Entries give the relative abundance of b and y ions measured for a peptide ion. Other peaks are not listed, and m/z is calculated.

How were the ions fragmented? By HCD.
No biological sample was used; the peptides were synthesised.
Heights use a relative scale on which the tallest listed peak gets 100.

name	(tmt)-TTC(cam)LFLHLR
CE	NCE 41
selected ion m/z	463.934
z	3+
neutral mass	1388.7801
peak_mz,relative abundance,Annotation
852.449,9,b5
798.498,6,y6
705.380,29,b4
685.414,33,y5
592.296,100,b3
538.346,53,y4
432.266,61,b2
425.262,51,y3
331.218,32,b1
288.203,43,y2
213.135,29,y3²⁺
175.119,99,y1

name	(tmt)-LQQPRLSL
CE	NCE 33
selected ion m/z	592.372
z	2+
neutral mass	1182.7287
peak_mz,relative abundance,Annotation
841.489,45,y7
713.430,19,y6
599.371,100,b3
585.372,32,y5
526.824,34,b7²⁺
483.308,13,b6²⁺
471.313,35,b2
426.766,66,b5²⁺
343.254,51,b1
332.218,5,y3
219.134,24,y2
132.102,8,y1

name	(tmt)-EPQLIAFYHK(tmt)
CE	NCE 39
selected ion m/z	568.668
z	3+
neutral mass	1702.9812
peak_mz,relative abundance,Annotation
1191.661,3,b8
1028.598,10,b7
1007.588,4,y6
894.503,23,y5
881.529,33,b6
823.466,21,y4
810.492,25,b5
697.408,100,b4
676.398,38,y3
673.395,3,y9²⁺
584.324,87,b3
560.839,1,y7²⁺
513.335,86,y2
456.266,5,b2
447.755,7,y5²⁺
412.237,9,y4²⁺
376.276,87,y1
359.213,35,b1
338.703,20,y3²⁺
257.171,68,y2²⁺

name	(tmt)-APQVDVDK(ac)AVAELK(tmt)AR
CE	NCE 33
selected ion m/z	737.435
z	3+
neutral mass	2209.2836
peak_mz,relative abundance,Annotation
1256.789,3,y9
1195.652,3,b9
1124.615,2,b8
1086.683,6,y8
1018.593,8,b15²⁺
1015.646,10,y7
983.075,3,b14²⁺
955.549,52,y15²⁺
954.509,24,b7
916.578,21,y6
907.023,2,y14²⁺
845.541,10,y5
842.993,6,y13²⁺
839.482,7,b6
793.459,7,y12²⁺
740.414,30,b5
735.946,34,y11²⁺
686.411,8,y10²⁺
683.382,2,b11²⁺
647.864,2,b10²⁺
628.898,50,y9²⁺
625.387,7,b4
603.414,5,y3
598.330,10,b9²⁺
562.811,16,b8²⁺
543.845,5,y8²⁺
526.319,10,b3
508.327,7,y7²⁺
458.793,6,y6²⁺
423.274,2,y5²⁺
398.260,1,b2
358.753,15,y4²⁺
302.211,18,y3²⁺
301.207,100,b1
246.156,7,y2
175.119,14,y1

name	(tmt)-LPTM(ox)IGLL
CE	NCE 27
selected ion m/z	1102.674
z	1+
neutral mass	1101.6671
peak_mz,relative abundance,Annotation
971.580,40,b7
858.496,14,b6
801.474,43,b5
760.427,90,y7
688.390,29,b4
663.375,1,y6
562.327,3,y5
541.355,16,b3
440.307,6,b2
415.292,1,y4
343.254,100,b1

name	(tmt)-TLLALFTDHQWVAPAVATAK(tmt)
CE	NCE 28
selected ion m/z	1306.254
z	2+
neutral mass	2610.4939
peak_mz,relative abundance,Annotation
1654.915,25,b12
1507.858,50,y12
1370.799,25,y11
1369.768,25,b10
1242.741,50,y10
1104.650,50,b8
1056.661,25,y9
957.593,75,y8
886.556,100,y7
619.398,25,y4

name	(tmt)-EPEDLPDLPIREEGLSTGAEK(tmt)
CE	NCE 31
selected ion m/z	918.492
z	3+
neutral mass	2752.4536
peak_mz,relative abundance,Annotation
1249.647,2,y10
1198.131,40,y20²⁺
1189.600,5,b20²⁺
1138.583,5,b8
1120.605,2,y9
1085.084,3,y18²⁺
1027.570,41,y17²⁺
1025.499,39,b7
991.562,6,y8
971.028,9,y16²⁺
967.009,1,b15²⁺
934.541,1,y7
922.502,2,y15²⁺
910.472,2,b6
881.957,6,b13²⁺
864.988,100,y14²⁺
821.457,3,y6
817.435,1,b12²⁺
813.419,7,b5
808.446,5,y13²⁺
752.914,2,b11²⁺
734.425,2,y5
700.335,28,b4
633.377,3,y4
585.308,2,b3
505.318,1,y2
376.276,5,y1
359.213,25,b1

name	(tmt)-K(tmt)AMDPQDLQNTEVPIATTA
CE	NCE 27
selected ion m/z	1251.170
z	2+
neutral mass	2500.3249
peak_mz,relative abundance,Annotation
1929.015,6,b13
1829.947,2,b12
1597.807,2,y15
1485.814,3,b9
1357.755,3,b8
1244.671,8,b7
1206.646,3,b18²⁺
1156.122,6,b17²⁺
1129.644,2,b6
1105.598,10,b16²⁺
1070.080,19,b15²⁺
1013.538,5,b14²⁺
965.011,100,b13²⁺
915.477,52,b12²⁺
904.533,37,b4
850.956,8,b11²⁺
800.432,6,b10²⁺
789.506,2,b3
743.410,4,b9²⁺
672.393,5,y7
658.465,1,b2
587.428,2,b1
573.324,53,y6
363.187,1,y4

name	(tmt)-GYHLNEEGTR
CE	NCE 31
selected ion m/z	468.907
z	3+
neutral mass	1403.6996
peak_mz,relative abundance,Annotation
818.400,26,y7
705.316,100,y6
700.398,4,b4
591.273,35,y5
587.314,89,b3
565.277,2,b8²⁺
536.767,5,b7²⁺
478.233,2,y8²⁺
472.245,9,b6²⁺
462.231,23,y4
450.255,62,b2
409.704,2,y7²⁺
407.724,30,b5²⁺
350.703,17,b4²⁺
333.188,24,y3
294.161,99,b3²⁺
287.192,5,b1
175.119,13,y1

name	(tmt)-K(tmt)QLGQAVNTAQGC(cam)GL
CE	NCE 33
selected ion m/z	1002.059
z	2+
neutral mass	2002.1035
peak_mz,relative abundance,Annotation
1469.884,14,b10
1398.847,17,b9
1297.799,29,b8
1183.756,47,b7
1084.688,47,b6
1013.651,45,b5
936.512,15,b14²⁺
908.001,24,b13²⁺
885.592,6,b4
828.571,13,b3
827.986,41,b12²⁺
799.475,100,b11²⁺
735.446,81,b10²⁺
715.487,26,b2
699.927,80,b9²⁺
649.403,79,b8²⁺
605.271,13,y6
592.382,65,b7²⁺
587.428,24,b1
534.234,22,y5
406.175,7,y4
349.154,24,y3

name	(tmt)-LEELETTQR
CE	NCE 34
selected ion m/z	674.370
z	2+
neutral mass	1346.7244
peak_mz,relative abundance,Annotation
1173.620,19,b8
1045.562,14,b7
1005.485,39,y8
944.514,32,b6
876.442,33,y7
843.466,81,b5
747.400,36,y6
714.424,49,b4
634.315,13,y5
601.339,74,b3
505.273,83,y4
472.297,50,b2
404.225,11,y3
343.254,58,b1
303.178,15,y2
175.119,100,y1

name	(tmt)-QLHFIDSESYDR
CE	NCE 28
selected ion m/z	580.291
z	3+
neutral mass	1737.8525
peak_mz,relative abundance,Annotation
1131.495,9,y9
984.427,29,y8
871.343,53,y7
782.878,5,b11²⁺
756.316,25,y6
755.440,5,b4
669.284,7,y5
643.833,3,b9²⁺
608.372,44,b3
600.317,6,b8²⁺
566.251,2,y9²⁺
540.241,14,y4
535.795,7,b7²⁺
492.279,35,b6²⁺
471.313,24,b2
453.209,3,y3
434.766,19,b5²⁺
378.224,85,b4²⁺
358.229,6,b1
304.690,100,b3²⁺
290.146,1,y2
175.119,14,y1
120.081,21,immonium F

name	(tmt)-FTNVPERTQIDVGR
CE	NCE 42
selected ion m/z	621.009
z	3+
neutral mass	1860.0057
peak_mz,relative abundance,Annotation
1302.700,2,b9
917.493,3,b6
843.954,1,b13²⁺
788.426,8,y7
765.909,19,b11²⁺
742.894,2,y13²⁺
708.396,3,b10²⁺
691.398,19,b4
687.378,4,y6
651.854,6,b9²⁺
635.349,1,y11²⁺
592.329,48,b3
587.825,1,b8²⁺
585.815,4,y10²⁺
559.320,5,y5
537.301,3,b7²⁺
478.286,15,b2
472.767,5,y8²⁺
446.236,9,y4
377.239,14,b1
331.209,100,y3
232.140,8,y2
175.119,39,y1